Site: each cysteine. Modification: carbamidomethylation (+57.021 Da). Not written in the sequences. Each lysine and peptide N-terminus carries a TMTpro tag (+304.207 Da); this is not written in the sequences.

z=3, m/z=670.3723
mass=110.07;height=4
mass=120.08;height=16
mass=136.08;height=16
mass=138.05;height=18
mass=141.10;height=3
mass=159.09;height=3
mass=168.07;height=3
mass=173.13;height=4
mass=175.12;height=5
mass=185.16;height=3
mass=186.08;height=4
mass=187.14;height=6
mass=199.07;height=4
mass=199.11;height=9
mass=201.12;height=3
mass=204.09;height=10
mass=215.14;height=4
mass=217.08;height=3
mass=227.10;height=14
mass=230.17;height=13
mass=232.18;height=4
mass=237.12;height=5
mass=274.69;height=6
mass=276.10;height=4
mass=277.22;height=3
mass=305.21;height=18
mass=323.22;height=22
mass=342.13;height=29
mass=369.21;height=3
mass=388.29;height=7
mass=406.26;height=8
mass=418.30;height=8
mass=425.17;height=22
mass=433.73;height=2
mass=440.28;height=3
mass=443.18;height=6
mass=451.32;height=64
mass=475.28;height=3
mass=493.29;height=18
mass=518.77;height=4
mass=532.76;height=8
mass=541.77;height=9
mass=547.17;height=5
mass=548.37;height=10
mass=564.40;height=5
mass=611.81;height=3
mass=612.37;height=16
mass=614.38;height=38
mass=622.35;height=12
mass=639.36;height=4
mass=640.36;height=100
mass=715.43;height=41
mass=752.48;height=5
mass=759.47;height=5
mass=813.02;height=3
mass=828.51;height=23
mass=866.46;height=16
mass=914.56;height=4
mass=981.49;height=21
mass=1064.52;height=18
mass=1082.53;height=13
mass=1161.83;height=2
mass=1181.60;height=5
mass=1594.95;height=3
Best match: TSFPEDTVITYK (prob. 99%)
Modified residues: only the fixed ones | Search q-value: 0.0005 | Organism: Homo sapiens | Observed mass: 2008.095 Da | Residues the ladder does not order: P4-E5
Fragment annotation:
mass=110.07;height=4 (?)
mass=120.08;height=16 (Imm-F)
mass=136.08;height=16 (Imm-Y)
mass=138.05;height=18 (?)
mass=141.10;height=3 (?)
mass=159.09;height=3 (?)
mass=168.07;height=3 (?)
mass=173.13;height=4 (internal TV-CO)
mass=175.12;height=5 (?)
mass=185.16;height=3 (?)
mass=186.08;height=4 (?)
mass=187.14;height=6 (internal IT-CO)
mass=199.07;height=4 (internal DT-H2O)
mass=199.11;height=9 (internal PE-CO)
mass=201.12;height=3 (internal TV)
mass=204.09;height=10 (?)
mass=215.14;height=4 (internal IT)
mass=217.08;height=3 (internal DT)
mass=227.10;height=14 (internal PE)
mass=230.17;height=13 (?)
mass=232.18;height=4 (?)
mass=237.12;height=5 (?)
mass=274.69;height=6 (?)
mass=276.10;height=4 (?)
mass=277.22;height=3 (?)
mass=305.21;height=18 (tag ion)
mass=323.22;height=22 (?)
mass=342.13;height=29 (internal PED)
mass=369.21;height=3 (?)
mass=388.29;height=7 (?)
mass=406.26;height=8 (b1+)
mass=418.30;height=8 (?)
mass=425.17;height=22 (?)
mass=433.73;height=2 (?)
mass=440.28;height=3 (?)
mass=443.18;height=6 (internal PEDT)
mass=451.32;height=64 (y1+)
mass=475.28;height=3 (b2-H2O+)
mass=493.29;height=18 (b2+)
mass=518.77;height=4 (?)
mass=532.76;height=8 (?)
mass=541.77;height=9 (?)
mass=547.17;height=5 (?)
mass=548.37;height=10 (?)
mass=564.40;height=5 (?)
mass=611.81;height=3 (?)
mass=612.37;height=16 (a3+)
mass=614.38;height=38 (y2+)
mass=622.35;height=12 (b3-H2O+)
mass=639.36;height=4 (?)
mass=640.36;height=100 (b3+)
mass=715.43;height=41 (y3+)
mass=752.48;height=5 (?)
mass=759.47;height=5 (?)
mass=813.02;height=3 (?)
mass=828.51;height=23 (y4+)
mass=866.46;height=16 (b5+)
mass=914.56;height=4 (?)
mass=981.49;height=21 (b6+)
mass=1064.52;height=18 (b7-H2O+)
mass=1082.53;height=13 (b7+)
mass=1161.83;height=2 (?)
mass=1181.60;height=5 (b8+)
mass=1594.95;height=3 (?)

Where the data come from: The sample originates from Homo sapiens. The protease used was trypsin. Which instrument and fragmentation? Orbitrap Exploris 480 and HCD.